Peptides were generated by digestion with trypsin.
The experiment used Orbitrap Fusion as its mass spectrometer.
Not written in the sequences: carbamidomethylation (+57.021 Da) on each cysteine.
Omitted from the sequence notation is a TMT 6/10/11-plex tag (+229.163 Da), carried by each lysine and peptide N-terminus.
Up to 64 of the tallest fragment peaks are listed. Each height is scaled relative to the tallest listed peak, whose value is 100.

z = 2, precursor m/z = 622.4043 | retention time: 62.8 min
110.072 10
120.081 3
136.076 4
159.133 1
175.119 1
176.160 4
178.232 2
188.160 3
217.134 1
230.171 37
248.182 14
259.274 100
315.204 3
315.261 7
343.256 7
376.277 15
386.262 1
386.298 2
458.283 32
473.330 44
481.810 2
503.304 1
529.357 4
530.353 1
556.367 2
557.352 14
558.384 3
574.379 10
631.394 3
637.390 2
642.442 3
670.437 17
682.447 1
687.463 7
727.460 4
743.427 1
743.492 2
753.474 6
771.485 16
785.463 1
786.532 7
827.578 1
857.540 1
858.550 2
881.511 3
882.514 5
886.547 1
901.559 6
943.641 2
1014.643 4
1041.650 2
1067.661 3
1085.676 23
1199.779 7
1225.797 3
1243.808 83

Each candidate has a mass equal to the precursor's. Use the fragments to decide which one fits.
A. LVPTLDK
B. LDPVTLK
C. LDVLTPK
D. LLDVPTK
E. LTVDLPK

Option: C; peptide: LDVLTPK.

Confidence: confident
Labelled peaks: whole tag at 230.171; a1 at 315.261; b1 at 343.256; y1 at 376.277; b2 at 458.283; y2 at 473.330; a3 at 529.357; y3-18 at 556.367; b3 at 557.352; y3 at 574.379; a4 at 642.442; b4 at 670.437; y4 at 687.463; a5 at 743.492; b5-18 at 753.474; b5 at 771.485; y5 at 786.532; y6 at 901.559; precursor at 1243.808